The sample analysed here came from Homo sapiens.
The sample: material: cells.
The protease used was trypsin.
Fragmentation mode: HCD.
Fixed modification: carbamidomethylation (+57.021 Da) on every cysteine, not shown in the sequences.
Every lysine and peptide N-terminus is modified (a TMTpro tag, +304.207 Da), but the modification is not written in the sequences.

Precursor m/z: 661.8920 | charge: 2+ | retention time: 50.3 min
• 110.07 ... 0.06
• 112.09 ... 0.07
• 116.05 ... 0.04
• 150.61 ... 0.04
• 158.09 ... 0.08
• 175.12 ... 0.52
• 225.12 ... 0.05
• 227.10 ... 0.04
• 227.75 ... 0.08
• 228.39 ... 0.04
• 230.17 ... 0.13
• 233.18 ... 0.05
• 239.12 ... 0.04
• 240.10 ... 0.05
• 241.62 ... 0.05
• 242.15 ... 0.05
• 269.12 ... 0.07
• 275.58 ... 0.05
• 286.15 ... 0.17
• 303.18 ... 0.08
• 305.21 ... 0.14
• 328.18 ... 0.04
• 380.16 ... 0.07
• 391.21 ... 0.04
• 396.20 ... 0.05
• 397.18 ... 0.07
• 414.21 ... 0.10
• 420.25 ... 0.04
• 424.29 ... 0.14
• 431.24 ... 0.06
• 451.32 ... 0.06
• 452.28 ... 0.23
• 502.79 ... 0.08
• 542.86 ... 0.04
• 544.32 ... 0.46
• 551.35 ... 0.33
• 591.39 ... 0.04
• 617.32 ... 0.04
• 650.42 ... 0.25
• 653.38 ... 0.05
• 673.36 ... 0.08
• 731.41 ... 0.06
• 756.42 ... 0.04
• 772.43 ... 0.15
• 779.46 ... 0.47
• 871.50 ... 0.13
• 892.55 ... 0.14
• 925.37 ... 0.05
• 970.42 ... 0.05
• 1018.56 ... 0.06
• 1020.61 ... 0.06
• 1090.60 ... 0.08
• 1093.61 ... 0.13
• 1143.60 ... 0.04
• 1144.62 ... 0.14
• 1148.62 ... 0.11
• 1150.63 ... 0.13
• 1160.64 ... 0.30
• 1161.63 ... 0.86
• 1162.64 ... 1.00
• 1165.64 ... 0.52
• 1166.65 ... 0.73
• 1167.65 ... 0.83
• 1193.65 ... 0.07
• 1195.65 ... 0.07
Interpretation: FVVELQQR, high
Modified residues: only the fixed ones | Calculated monoisotopic mass: 1321.7679 Da | Error: +1.2 ppm | From protein: Mitotic spindle assembly checkpoint protein MAD1 (MAD1L1, Q9Y6D9) | Residues: 337-344 | Species: Homo sapiens
Identified fragments:
| m/z | ion |
|---|---|
| 175.12 | y1 |
| 779.46 | b4 |
| 544.32 | y4 |
| 551.35 | b2 |
| 650.42 | b3 |
| 452.28 | b1 |
| 286.15 | y2-NH3 |
| 772.43 | y6 |
| 892.55 | b5 |
| 305.21 | intact tag |
| 424.29 | a1 |
| 871.50 | y7 |
| 414.21 | y3-NH3 |
| 158.09 | y1-NH3 |
| 673.36 | y5 |
| 303.18 | y2 |
| 112.09 | imm(R-NH3) |
| 1020.61 | b6 |
| 431.24 | y3 |
| 653.38 | parent-NH3^2 |
| 328.18 | internal VVE |